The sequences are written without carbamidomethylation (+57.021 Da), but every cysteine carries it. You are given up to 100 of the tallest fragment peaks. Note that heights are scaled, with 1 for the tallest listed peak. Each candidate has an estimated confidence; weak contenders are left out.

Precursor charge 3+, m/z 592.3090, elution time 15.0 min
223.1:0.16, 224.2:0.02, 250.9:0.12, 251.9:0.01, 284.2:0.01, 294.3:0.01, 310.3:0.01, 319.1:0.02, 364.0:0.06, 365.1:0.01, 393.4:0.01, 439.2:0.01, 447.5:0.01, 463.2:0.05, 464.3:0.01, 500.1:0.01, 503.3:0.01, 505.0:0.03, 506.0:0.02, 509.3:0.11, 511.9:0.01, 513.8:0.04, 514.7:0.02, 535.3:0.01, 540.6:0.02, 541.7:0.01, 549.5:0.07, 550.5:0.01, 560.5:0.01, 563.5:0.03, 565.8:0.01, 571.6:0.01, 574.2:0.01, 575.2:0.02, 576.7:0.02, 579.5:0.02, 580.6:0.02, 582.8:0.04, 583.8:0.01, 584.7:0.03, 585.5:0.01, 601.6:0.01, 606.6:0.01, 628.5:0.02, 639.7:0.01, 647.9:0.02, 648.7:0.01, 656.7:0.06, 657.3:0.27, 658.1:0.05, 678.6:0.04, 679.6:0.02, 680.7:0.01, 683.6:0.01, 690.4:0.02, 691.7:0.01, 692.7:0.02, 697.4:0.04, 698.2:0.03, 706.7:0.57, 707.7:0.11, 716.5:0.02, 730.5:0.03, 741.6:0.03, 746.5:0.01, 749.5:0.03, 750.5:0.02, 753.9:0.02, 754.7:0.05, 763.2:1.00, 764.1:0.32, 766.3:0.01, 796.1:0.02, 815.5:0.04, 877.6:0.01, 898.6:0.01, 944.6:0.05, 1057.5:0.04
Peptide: SYIVGHGPSQADVAVFK [0.99]
Chemical formula: C81H123N21O24
Calculated monoisotopic mass: 1773.9050 Da
Precursor error: +0.1 ppm
Bonds covered: 7 of 16
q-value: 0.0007
From protein: Elongation factor 1-beta (LEL_01696, A0A168KU18)
Observed mass: 1773.905 Da
Order not shown by the fragments: S1-Y2, G5-H6, G7-Q10, D12-V15, F16-K17
Interpreted peaks: 763.2 = y15(2+) | 706.7 = y14(2+) | 657.3 = b6 | 223.1 = a2 | 250.9 = b2 | 509.3 = y15(3+) | 549.5 = b11(2+) | 364.0 = b3 | 463.2 = b4 | 658.1 = b6 iso1 | 513.8 = b10(2+) | 749.5 = y7 | 741.6 = b15(2+) | 365.1 = b3 iso1

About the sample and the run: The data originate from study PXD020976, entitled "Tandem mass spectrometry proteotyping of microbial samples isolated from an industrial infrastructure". Microbial isolates from water of two industrial radionuclide storage pools were cultured and identified by tandem mass spectrometry proteotyping (phylopeptidomics). Each isolate proteome was analysed to determine its taxonomy, with no experimental comparison between conditions. Digestion of the proteins employed trypsin. For these measurements the instrument was LTQ Orbitrap. Fragments were measured at unit resolution, so match them within 0.5 m/z.